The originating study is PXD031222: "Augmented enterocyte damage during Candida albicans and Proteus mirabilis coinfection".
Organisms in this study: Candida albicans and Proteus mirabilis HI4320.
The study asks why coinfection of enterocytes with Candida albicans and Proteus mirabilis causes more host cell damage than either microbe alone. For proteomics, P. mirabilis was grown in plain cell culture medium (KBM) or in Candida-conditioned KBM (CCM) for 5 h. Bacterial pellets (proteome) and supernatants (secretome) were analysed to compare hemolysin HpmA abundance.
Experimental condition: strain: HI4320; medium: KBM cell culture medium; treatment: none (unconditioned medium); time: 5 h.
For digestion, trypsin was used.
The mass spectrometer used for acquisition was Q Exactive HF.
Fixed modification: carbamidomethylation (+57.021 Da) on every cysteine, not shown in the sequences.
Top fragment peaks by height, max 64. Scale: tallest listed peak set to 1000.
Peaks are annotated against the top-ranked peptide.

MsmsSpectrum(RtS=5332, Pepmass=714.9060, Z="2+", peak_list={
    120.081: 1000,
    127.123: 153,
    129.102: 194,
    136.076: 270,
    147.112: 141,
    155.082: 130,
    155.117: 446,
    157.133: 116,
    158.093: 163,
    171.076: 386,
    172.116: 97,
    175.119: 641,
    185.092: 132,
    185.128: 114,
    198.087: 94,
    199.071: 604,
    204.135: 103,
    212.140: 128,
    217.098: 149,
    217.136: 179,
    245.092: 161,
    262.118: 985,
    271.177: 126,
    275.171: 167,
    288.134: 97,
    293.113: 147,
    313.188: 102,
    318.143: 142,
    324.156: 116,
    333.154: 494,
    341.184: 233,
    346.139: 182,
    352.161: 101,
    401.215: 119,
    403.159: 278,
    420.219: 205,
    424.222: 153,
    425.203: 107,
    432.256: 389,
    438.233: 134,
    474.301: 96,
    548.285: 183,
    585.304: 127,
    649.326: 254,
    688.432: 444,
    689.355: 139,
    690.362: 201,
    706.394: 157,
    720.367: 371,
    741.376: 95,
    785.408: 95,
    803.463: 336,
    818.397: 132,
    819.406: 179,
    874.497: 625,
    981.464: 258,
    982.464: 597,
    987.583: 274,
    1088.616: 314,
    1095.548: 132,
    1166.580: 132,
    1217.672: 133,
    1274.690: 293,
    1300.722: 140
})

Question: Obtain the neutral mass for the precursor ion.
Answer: Neutral mass = 2 × (m/z − 1.00728) = 1427.797 Da.

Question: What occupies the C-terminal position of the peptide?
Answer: Arginine, symbol R.

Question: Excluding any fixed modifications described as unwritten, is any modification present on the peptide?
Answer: Yes, the peptide has an acetaldehyde adduct on the N-terminus.

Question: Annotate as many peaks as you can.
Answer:
mz,ion
175.119,y1 +R
474.301,y4 +SVL
688.432,y6 +TI
803.463,y7 +D
874.497,y8 +A
987.583,y9 +L
1088.616,y10 +T
1217.672,y11 +E
1274.690,y12 +G
155.117,b1 +[Delta:H(2)C(2)]-K
212.140,b2 +G
341.184,b3 +E
741.376,b7
158.093,y1-NH3
271.177,y2-NH3
324.156,b3-NH3
424.222,b4-H2O
425.203,b4-NH3
127.123,a1
313.188,a3
706.394,p-NH3++

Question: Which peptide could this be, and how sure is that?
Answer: [Delta:H(2)C(2)]-KGETLADTISVLR [90%]

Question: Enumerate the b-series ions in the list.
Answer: b1, b2, b3 and b7.

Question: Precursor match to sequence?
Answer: -0.7 ppm, based on a calculated m/z of 714.9065.

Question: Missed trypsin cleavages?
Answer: Yes: after K1 (1 in all).

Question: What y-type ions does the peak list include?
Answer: y1, y4, y6, y7, y8, y9, y10, y11 and y12.